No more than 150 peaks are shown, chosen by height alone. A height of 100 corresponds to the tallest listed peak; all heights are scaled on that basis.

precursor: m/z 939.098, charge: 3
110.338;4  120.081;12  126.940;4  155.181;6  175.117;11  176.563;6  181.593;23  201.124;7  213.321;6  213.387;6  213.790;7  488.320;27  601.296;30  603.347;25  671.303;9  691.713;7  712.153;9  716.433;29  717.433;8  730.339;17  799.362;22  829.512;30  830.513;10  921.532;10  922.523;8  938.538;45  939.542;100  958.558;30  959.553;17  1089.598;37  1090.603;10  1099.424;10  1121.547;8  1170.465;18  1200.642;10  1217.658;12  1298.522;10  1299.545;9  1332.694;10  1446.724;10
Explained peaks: y9 at 1089.60; y8 at 958.56; b5 at 601.30; y7 at 829.51; y6 at 716.43; y4 at 488.32; y5 at 603.35; b9 at 1170.47; b6 at 730.34; y8 13C at 959.55; imm(F) at 120.08; y10 at 1217.66; y1 at 175.12; y11 at 1332.69; y10-NH3 at 1200.64; b10 at 1298.52; y12 at 1446.72; y9 13C at 1090.60; y7 13C at 830.51; b8 at 1099.42; y6 13C at 717.43; int. SL at 201.12
Interpretation: SRELDEC(cys)FAQANDQMEILDSLIR, probability 85%; else something unlisted, probability 15%
Mods: cysteinylation on C7
Elemental formula: C115H187N33O43S3
Calculated monoisotopic mass: 2814.2623 Da
Bonds covered: 15 of 22
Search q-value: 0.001
From protein: Desmoplakin (DSP, P15924)
Residues: 104-126
Taxon: Homo sapiens
Measured neutral mass: 2814.272 Da

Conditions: The sample under study is from Homo sapiens. Sample conditions: strain: HCCLM3; material: cells; treatment: ionizing irradiation; extract: CRTC2 pull-down, tryptic digest. Proteins were proteolysed with trypsin. Instrument and fragmentation method: Orbitrap Eclipse, HCD.